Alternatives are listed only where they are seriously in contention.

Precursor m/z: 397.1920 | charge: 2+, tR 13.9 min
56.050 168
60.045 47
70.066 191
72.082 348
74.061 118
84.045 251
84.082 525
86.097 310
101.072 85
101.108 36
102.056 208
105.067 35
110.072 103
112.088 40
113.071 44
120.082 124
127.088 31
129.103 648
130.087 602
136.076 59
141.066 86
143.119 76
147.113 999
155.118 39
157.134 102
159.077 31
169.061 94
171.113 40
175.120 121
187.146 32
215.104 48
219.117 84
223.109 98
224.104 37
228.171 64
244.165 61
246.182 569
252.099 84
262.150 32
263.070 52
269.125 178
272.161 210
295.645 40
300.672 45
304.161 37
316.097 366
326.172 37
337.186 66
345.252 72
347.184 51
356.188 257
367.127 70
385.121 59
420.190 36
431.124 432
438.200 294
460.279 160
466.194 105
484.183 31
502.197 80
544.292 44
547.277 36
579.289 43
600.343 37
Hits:
* EGM(ox)DVVK | 99%
Modified residues: oxidation on M3
Bonds covered: 5 of 6
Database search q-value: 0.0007
Organism: Homo sapiens
Order not fixed by the main ion series: E1-G2
Explained peaks: [(147.113, "y1"), (246.182, "y2"), (345.252, "y3"), (460.279, "y4"), (304.161, "y5^2+"), (129.103, "y1-H2O"), (130.087, "y1-NH3"), (228.171, "y2-H2O"), (272.161, "y5-CH4SO^2+"), (295.645, "y5-NH3^2+"), (169.061, "b2-H2O"), (316.097, "b3-H2O"), (431.124, "b4-H2O"), (102.056, "a1"), (159.077, "a2"), (215.104, "int(DV)"), (263.070, "int(M(ox)D)"), (72.082, "imm(V)"), (84.045, "imm(E-H2O)"), (84.082, "imm(K-NH3)"), (101.108, "imm(K)")]

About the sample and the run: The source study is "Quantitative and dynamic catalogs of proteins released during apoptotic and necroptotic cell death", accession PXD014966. Derived from Homo sapiens. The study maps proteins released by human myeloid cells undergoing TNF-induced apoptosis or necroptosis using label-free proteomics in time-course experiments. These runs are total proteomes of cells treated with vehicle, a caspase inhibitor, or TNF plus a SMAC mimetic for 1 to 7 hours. Urea denaturation and sonication, DTT reduction, iodoacetamide alkylation, LysC/trypsin overnight digestion, C18 StageTip cleanup; label-free LC-MS/MS on Orbitrap instruments. The sample: time: 7 h; method: label-free. The peptides result from digestion with trypsin. Spectra were acquired by HCD fragmentation.